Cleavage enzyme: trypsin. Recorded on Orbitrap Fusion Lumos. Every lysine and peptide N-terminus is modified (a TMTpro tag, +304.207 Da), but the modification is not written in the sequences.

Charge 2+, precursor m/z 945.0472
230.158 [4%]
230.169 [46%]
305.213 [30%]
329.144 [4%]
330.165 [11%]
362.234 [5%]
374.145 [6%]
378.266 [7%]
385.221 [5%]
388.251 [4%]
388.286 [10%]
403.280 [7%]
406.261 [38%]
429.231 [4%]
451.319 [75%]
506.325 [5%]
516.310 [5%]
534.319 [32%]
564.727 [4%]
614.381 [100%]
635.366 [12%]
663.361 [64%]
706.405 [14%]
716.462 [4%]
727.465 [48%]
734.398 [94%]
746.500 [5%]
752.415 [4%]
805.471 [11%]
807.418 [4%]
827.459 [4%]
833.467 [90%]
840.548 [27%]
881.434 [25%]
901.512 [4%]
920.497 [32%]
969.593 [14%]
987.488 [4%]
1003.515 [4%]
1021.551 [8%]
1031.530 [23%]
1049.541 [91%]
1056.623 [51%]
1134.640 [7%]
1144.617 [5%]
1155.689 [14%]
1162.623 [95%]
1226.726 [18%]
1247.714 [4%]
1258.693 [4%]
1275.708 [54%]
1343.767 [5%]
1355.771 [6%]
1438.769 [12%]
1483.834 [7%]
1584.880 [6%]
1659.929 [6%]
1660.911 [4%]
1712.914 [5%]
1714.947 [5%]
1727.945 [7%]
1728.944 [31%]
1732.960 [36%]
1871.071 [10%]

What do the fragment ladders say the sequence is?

Precursor at m/z 945.0472 and 2+, hence neutral mass 1888.080 Da.

The y series goes from the C-terminus, and its starting value is water plus a proton (19.018):
y1 451.319: +432.301 = K(+304.21)
y2 614.381: +163.062 = Y
y3 727.465: +113.084 = L/I
y4 840.548: +113.083 = L/I
y5 969.593: +129.045 = E
y6 1056.623: +87.030 = S
y7 1155.689: +99.066 = V
y8 1226.726: +71.037 = A
y9 1355.771: +129.045 = E
y10 1483.834: +128.063 = Q
Last y ion to whole peptide (MH+): 405.25 = T with the terminal +304.21

The b series goes from the N-terminus, and its starting value is a proton (1.007):
b1 406.261: +405.254 = T with the terminal +304.21
b2 534.319: +128.058 = Q
b3 663.361: +129.042 = E
b4 734.398: +71.037 = A
b5 833.467: +99.069 = V
b6 920.497: +87.030 = S
b7 1049.541: +129.044 = E
b8 1162.623: +113.082 = L/I
b9 1275.708: +113.085 = L/I
b10 1438.769: +163.061 = Y
How far from the last b ion to MH+ minus water? 432.31 = K(+304.21)

Peptide matched to the spectrum: TQEAVSELIYK, computed mass 1888.080 Da. These steps cannot tell L from I.

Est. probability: 99%
Explained peaks: y1 (451.319), y2 (614.381), y3 (727.465), y4 (840.548), y5 (969.593), y6 (1056.623), y7 (1155.689), y8 (1226.726), y9 (1355.771), y10 (1483.834), b1 (406.261), b2 (534.319), b3 (663.361), b4 (734.398), b5 (833.467), b6 (920.497), b7 (1049.541), b8 (1162.623), b9 (1275.708), b10 (1438.769), b2-H2O (516.310), b7-H2O (1031.530), b8-H2O (1144.617), a1 (378.266), a2 (506.325), a3 (635.366), a4 (706.405), a5 (805.471), a7 (1021.551), a9 (1247.714), int. QEA (329.144), int. SEL (330.165), int. VSEL (429.231), whole tag (305.213)